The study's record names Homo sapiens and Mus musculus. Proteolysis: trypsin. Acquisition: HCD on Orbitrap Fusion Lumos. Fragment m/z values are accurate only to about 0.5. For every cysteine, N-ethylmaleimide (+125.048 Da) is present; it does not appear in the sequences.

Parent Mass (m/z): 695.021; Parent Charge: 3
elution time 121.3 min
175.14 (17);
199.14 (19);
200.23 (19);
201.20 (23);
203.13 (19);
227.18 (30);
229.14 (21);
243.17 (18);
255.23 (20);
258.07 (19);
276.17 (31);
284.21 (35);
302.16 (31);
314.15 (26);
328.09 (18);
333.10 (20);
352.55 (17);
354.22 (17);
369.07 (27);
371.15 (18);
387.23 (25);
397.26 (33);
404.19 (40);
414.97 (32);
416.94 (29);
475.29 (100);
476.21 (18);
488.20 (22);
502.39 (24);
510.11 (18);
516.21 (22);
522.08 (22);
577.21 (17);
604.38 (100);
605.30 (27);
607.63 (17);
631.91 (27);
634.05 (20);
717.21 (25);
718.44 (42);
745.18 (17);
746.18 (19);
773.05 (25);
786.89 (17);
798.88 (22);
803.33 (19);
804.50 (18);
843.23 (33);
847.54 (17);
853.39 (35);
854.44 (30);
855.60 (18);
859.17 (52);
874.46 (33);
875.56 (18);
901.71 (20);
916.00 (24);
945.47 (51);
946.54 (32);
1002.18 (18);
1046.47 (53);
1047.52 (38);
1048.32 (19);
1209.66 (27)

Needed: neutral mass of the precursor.
Multiplying (m/z − 1.00728) by 3 gives a neutral mass of 2082.041 Da.

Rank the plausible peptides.
ISTILFGAAYTCLEAATGR, 0.99

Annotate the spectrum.
175.14 y1; 201.20 b2; 302.16 b3; 333.10 y3; 387.23 y4-NH3 or a4; 397.26 b4-H2O; 404.19 y4; 475.29 y5; 476.21 y5 M+1; 604.38 y6; 631.91 y11-H2O²⁺; 803.33 b8; 874.46 b9; 875.56 b9 M+1; 945.47 y8; 946.54 y8 M+1; 1046.47 y9; 1047.52 y9 M+1; 1209.66 y10

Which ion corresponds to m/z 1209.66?
The ion y10 gives the peak at m/z 1209.66; it corresponds to the last 10 residues (YTCLEAATGR), charge 1+.

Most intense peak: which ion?
Ion y5 is the peak at m/z 475.29: the last 5 residues (AATGR), charge 1+.